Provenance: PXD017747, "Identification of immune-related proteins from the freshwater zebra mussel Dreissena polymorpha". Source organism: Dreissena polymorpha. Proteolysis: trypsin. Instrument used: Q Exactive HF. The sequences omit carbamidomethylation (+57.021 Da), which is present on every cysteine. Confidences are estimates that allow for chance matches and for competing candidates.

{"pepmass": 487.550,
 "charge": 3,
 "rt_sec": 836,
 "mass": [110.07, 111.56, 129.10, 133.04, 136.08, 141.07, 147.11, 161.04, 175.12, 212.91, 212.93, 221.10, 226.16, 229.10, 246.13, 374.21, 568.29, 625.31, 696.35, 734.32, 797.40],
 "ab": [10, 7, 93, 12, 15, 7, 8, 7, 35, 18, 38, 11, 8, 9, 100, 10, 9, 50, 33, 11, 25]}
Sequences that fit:
1) CIAGM[Oxidation]DTAGGHAQR (confidence 90%)
PTMs: oxidation on M5
Monoisotopic mass: 1459.6296 Da
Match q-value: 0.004
Measured neutral mass: 1459.628 Da
Marked peaks:
246.13,a2
625.31,y6
175.12,y1
696.35,y7
797.40,y8
133.04,a1
110.07,Imm-H
374.21,y3
568.29,y5